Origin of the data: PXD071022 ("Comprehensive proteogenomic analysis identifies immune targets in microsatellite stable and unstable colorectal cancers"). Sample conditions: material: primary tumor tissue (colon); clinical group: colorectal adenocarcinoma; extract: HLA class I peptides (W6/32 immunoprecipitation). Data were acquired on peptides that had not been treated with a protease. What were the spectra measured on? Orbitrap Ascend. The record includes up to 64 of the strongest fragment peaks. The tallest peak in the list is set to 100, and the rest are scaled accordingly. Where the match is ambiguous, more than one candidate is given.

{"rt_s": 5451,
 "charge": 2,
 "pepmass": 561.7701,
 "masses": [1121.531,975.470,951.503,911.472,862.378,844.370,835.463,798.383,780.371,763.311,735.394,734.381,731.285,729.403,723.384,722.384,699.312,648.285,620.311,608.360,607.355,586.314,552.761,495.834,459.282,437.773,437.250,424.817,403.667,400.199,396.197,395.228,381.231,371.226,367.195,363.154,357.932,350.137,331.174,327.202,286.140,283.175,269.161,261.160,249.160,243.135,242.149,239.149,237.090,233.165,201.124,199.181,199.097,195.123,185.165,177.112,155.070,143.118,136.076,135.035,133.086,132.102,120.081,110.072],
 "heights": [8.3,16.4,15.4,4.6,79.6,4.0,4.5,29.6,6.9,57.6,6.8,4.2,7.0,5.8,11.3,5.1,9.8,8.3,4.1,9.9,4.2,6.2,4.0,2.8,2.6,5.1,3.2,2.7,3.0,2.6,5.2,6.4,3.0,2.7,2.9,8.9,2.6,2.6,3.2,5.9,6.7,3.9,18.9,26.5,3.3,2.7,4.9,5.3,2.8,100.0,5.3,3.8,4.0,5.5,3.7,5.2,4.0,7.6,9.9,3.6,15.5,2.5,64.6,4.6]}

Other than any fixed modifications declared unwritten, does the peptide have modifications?
Yes. Modification(s): oxidation on M5.

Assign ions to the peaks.
233.17 (a2), 862.38 (y7), 120.08 (imm(F)), 763.31 (y6), 798.38 (y7-CH4SO), 261.16 (b2), 269.16 (y2), 975.47 (y8), 699.31 (y6-CH4SO), 648.29 (y5), 110.07 (imm(H)), 844.37 (y7-H2O), 552.76 (prec-H2O 2+), 400.20 (y3), 132.10 (y1)

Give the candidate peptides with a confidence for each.
FLVDM[Oxidation]TMHL - 90%; FLVDMTM[Oxidation]HL - 5%
Same sequence; the site is what is uncertain.
Probable second peptide in the scan: GLDIDGIYRV [z=2] - 286.14 (b3), 437.25 (y3), 607.36 (y5), 722.38 (y6), 835.46 (y7)